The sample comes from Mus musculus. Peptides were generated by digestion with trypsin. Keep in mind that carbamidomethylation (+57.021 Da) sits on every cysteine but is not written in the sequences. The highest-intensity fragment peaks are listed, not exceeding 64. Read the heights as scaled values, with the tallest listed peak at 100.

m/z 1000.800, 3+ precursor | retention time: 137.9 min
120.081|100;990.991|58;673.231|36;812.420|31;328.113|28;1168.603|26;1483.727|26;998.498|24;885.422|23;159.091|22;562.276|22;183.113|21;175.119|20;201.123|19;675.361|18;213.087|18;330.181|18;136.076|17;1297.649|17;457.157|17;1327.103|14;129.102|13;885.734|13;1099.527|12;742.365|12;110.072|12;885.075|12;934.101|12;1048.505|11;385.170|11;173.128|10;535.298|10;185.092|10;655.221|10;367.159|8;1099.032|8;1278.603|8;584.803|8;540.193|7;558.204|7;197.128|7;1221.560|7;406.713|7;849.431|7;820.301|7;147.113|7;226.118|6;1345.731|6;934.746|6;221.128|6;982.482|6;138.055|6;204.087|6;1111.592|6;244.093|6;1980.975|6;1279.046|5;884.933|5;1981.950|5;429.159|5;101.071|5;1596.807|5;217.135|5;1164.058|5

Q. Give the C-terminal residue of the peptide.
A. R (arginine).

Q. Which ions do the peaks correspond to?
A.
- immonium F, 120.081
- y16^2, 990.991
- int PDDETD, 673.231
- y6, 812.420
- int PDD, 328.113
- y9, 1168.603
- y11, 1483.727
- y7, 998.498
- immonium W, 159.091
- y4, 562.276
- b2-H2O, 183.113
- y1, 175.119
- b2, 201.123
- y5, 675.361
- int PD, 213.087
- b3-H2O, 330.181
- y10, 1297.649
- int PDDE, 457.157
- y22^2, 1327.103
- y18^2 isotope, 1099.527
- y11^2, 742.365
- immonium H, 110.072
- y22^3, 885.075
- y17^2, 1048.505
- int PDAT, 385.170
- a2, 173.128
- int PD-CO, 185.092
- y18^2, 1099.032
- y9^2, 584.803
- int PDDET, 558.204
- y6^2, 406.713
- y13^2, 849.431
- y16-NH3^2, 982.482
- y8, 1111.592
- y16, 1980.975
- int TDPD, 429.159
- immonium Q, 101.071
- y12, 1596.807

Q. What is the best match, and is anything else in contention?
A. VTFPDDETDPDATIWEGLWHICQVR
Posterior probability: 99%